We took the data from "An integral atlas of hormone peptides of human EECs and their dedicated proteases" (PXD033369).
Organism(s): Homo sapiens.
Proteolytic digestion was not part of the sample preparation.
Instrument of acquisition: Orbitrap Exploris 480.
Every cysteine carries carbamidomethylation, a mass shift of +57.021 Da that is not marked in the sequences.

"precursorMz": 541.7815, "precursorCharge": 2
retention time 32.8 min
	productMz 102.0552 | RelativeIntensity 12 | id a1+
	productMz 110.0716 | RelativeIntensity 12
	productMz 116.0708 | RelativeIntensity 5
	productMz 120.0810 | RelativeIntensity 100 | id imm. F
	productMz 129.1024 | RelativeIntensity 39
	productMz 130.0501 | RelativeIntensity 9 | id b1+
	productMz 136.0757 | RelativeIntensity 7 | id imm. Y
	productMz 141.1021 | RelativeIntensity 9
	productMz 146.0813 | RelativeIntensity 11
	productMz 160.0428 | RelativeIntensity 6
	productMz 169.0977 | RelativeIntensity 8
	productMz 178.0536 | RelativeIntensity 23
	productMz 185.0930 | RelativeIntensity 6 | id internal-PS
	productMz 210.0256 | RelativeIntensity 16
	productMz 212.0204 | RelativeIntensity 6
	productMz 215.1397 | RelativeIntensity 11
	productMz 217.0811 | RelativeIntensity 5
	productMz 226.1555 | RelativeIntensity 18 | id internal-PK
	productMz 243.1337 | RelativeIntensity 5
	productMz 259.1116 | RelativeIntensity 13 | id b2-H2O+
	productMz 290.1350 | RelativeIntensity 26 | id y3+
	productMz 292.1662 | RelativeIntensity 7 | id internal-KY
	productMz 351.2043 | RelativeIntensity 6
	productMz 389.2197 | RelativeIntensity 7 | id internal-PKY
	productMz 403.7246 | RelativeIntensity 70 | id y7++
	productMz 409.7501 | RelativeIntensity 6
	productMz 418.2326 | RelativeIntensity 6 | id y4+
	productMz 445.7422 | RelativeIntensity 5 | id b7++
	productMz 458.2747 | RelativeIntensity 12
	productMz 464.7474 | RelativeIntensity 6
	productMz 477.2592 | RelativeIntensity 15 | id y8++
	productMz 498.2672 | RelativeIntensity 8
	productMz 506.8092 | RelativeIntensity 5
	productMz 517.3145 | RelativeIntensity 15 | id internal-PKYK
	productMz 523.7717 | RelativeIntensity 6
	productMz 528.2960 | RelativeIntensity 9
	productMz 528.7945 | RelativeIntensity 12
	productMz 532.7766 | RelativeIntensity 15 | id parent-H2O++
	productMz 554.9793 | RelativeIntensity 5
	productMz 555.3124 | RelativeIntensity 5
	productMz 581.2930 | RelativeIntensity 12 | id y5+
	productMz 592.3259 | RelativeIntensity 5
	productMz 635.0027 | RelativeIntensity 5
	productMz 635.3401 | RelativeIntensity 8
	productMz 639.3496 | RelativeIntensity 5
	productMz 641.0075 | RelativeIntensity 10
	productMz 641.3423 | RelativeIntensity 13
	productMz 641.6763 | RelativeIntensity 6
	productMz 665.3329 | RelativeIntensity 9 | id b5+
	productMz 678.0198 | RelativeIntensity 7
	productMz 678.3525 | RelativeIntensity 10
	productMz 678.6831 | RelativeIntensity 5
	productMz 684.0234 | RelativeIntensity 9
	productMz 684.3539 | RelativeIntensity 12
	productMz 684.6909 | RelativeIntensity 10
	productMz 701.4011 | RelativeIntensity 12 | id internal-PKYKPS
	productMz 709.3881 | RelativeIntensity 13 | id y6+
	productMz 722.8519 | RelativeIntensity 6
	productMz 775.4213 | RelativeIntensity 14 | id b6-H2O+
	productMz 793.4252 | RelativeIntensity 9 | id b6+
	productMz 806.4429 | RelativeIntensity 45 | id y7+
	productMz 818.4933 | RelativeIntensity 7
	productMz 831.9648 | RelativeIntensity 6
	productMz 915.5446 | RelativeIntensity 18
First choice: (+42.01)-SFPKYKPSS [very strong]
Chemical formula: C51H75N11O15
Bond coverage: 7 of 8
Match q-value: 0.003
Species: Homo sapiens
Precursor neutral mass: 1081.548 Da
Residues whose order the peaks leave open: none